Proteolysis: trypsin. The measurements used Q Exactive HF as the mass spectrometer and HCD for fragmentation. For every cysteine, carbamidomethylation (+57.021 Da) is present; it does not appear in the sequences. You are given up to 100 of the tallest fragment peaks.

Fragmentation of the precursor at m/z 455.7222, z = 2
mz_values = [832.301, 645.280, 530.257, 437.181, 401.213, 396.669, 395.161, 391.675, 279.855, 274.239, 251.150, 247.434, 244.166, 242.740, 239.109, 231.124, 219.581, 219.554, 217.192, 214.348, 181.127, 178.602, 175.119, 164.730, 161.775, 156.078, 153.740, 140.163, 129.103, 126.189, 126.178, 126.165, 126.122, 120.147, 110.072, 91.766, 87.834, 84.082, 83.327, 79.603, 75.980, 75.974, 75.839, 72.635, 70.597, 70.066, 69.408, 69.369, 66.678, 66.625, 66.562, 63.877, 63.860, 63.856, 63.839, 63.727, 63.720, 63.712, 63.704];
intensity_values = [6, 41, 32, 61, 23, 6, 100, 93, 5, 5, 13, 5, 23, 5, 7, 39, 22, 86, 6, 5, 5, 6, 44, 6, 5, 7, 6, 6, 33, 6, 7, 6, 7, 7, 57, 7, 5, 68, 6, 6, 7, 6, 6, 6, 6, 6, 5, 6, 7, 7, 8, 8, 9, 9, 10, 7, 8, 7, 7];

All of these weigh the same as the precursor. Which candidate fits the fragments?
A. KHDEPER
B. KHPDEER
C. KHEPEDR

Best fit: A

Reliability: almost certain
Matched peaks: 391.675 = y6++, 84.082 = Imm-K-NH3, 110.072 = Imm-H, 175.119 = y1, 645.280 = y5, 530.257 = y4, 401.213 = y3, 70.066 = Imm-P